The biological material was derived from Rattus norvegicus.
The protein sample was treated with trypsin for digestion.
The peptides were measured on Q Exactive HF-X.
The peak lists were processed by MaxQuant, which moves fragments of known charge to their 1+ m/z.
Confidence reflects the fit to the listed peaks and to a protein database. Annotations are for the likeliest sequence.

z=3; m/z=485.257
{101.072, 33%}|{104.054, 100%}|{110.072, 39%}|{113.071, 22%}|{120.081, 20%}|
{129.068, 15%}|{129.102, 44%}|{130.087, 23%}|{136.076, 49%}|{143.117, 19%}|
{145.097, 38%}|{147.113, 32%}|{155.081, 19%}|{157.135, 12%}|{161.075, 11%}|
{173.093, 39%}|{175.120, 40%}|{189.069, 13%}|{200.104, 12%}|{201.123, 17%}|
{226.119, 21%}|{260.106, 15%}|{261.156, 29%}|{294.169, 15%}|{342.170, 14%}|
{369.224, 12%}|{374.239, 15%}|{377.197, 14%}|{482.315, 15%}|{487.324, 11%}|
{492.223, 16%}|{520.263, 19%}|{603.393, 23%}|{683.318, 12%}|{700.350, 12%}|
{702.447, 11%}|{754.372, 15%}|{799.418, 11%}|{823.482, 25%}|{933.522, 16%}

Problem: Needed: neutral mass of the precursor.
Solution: The calculation (m/z − 1.00728) × 3 returns 1452.749 Da.

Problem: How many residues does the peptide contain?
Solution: Number of residues: 14.

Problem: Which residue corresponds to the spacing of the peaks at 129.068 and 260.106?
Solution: Spacing 131.038 -> methionine (M), residue mass 131.040.

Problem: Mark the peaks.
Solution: {"147.11": "y1 +K", "261.16": "y2 +N", "374.24": "y3 +L", "487.32": "y4 +L", "823.48": "y7 +AQH", "129.07": "b2 +AG", "260.11": "b3 +M", "129.10": "y1-H2O", "130.09": "y1-NH3", "101.07": "a2", "104.05": "imm. M", "110.07": "imm. H"}

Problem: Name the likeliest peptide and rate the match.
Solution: AGMATAQAQHLLNK
How sure: 99%